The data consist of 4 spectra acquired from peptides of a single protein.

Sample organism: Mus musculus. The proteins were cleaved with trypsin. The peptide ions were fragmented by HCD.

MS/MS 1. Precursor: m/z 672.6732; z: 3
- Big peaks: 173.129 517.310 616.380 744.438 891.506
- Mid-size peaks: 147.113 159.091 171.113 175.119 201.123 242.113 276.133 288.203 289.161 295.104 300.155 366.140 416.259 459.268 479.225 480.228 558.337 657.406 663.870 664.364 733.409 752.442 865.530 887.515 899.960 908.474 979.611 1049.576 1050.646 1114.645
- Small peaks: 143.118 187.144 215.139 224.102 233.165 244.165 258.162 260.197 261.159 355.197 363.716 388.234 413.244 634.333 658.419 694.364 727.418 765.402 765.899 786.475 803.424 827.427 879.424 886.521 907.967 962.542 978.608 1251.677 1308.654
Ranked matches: {"ASTIFSTGSDSAFQVTQIR": "99%"}
Peak labels:
y1 +R 175.119
y2 +I 288.203
y3 +Q 416.259
y4 +T 517.310
y5 +V 616.380
y6 +Q 744.438
y7 +F 891.506
y8 +A 962.542
y9 +S 1049.576
y12 +GSD 1308.654
y6-NH3 727.418
y6-H2O++ 363.716
b3-H2O 242.113
b4-H2O 355.197
Probable second peptide in the scan: TVWVDYHNITQVVAVGGR [z=3] - b2 201.123, y3 289.161, y4 388.234, y5 459.268, y6 558.337, y7 657.406

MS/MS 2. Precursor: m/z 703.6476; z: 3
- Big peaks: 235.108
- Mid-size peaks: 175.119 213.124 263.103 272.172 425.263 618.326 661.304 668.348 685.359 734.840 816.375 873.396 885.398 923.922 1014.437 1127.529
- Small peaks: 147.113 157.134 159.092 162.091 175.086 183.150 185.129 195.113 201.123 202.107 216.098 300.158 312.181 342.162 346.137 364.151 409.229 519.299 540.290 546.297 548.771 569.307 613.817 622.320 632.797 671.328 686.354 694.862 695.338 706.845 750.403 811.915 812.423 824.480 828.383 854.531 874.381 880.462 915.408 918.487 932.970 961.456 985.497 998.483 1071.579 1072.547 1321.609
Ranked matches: {"DFTNYFGHLEGC[+57.0215]GADLHR": "99%"}
Peak labels:
y1 +R 175.119
y2 +H 312.181
y3 +L 425.263
y4 +D 540.290
y6 +GA 668.348
y7 +C[+57.0215] 828.383
y8 +G 885.398
y9 +E 1014.437
y10 +L 1127.529
y11++ +H 632.797
y12 +G 1321.609
y12++ 661.304
y13++ +F 734.840
y14++ +Y 816.375
y15++ +N 873.396
y16++ +T 923.922
b2 +DF 263.103
b3 +T 364.151
y16-NH3++ 915.408
b3-H2O 346.137
a2 235.108
internal TN 216.098
internal LEG 300.158

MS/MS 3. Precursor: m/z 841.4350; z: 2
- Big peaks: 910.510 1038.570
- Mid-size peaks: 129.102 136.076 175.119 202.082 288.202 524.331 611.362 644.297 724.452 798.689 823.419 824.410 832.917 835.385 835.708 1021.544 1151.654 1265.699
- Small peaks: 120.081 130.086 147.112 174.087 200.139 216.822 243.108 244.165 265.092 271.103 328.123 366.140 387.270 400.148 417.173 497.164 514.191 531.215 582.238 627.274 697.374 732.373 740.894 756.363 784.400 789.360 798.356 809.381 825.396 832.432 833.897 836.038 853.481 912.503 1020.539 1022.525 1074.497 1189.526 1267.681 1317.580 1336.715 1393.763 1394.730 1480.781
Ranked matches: {"NSSGANLQGELSHVIR": "99%"}
Peak labels:
y1 +R 175.119
y2 +I 288.202
y3 +V 387.270
y4 +H 524.331
y5 +S 611.362
y6 +L 724.452
y7 +E 853.481
y8 +G 910.510
y9 +Q 1038.570
y10 +L 1151.654
y11 +N 1265.699
y12 +A 1336.715
y13 +G 1393.763
y13++ 697.374
y14 +S 1480.781
y14++ 740.894
y15++ +S 784.400
b2 +NS 202.082
b5 +SGA 417.173
b6 +N 531.215
b7 +L 644.297
y9-NH3 1021.544
y14-NH3++ 732.373
b3-H2O 271.103
b4-H2O 328.123
b5-NH3 400.148
b6-NH3 514.191
b7-NH3 627.274
a2 174.087
parent-H2O++ 832.432
parent-NH3++ 832.917
internal GAN 243.108

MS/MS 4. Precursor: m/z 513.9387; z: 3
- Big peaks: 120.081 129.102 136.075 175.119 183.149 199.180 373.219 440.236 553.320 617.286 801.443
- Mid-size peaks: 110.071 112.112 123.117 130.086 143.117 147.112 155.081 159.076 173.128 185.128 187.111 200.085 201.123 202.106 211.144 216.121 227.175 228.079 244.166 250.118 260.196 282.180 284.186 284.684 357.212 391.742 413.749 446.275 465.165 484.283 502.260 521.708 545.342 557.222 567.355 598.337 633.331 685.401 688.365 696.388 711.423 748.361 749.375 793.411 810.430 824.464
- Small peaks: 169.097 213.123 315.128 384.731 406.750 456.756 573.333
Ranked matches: {"KLDPLENLDEPTR": "99%"}
Peak labels:
y1 +R 175.119
y3 +PT 373.219
y3++ 187.111
y4 +E 502.260
y5 +D 617.286
b3 +KLD 357.212
b5 +PL 567.355
b6 +E 696.388
b7 +N 810.430
b7-NH3 793.411

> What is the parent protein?
Zinc finger ZZ-type and EF-hand domain-containing protein 1 (Zzef1, Q5SSH7).